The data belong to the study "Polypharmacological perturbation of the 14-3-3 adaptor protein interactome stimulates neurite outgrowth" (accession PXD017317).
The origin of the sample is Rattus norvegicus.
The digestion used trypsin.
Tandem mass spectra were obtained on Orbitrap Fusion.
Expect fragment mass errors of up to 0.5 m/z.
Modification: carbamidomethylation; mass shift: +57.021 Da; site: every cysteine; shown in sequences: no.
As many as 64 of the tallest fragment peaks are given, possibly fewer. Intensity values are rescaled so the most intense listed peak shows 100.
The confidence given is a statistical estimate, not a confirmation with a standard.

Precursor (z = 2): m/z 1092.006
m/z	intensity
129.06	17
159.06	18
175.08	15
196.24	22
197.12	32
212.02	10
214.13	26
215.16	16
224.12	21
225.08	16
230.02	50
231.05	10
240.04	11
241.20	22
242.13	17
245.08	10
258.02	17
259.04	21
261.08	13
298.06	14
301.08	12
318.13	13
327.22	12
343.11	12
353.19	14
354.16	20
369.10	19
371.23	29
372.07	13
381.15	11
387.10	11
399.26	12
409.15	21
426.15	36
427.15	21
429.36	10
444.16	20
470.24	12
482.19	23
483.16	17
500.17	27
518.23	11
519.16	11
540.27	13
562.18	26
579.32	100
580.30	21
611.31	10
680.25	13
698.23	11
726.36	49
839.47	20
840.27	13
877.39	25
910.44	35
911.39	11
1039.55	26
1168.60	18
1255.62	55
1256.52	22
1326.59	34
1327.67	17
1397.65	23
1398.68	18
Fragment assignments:
175.08 → y1+
579.32 → y4+
726.36 → y5+
839.47 → y6+
910.44 → y7+
1039.55 → y8+
1168.60 → y9+
1255.62 → y10+
1326.59 → y11+
1397.65 → y12+
242.13 → b2+
371.23 → b3+
500.17 → b4+
318.13 → y2-NH3+
224.12 → b2-H2O+
353.19 → b3-H2O+
354.16 → b3-NH3+
611.31 → b5-NH3+
698.23 → b6-NH3+
214.13 → a2+
482.19 → y3+ or b4-H2O+
580.30 → y4+ isotope
1327.67 → y11+ isotope
1398.68 → y12+ isotope
ID: QLEEQSAAASEEALFPFCR (confidence 0.99)
Formula: C94H143N25O33S | Cleavages seen: 13 of 18 | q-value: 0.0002 | Observed mass: 2181.997 Da | Residues whose order the peaks leave open: Q1-L2, Q5-A7, P16-C18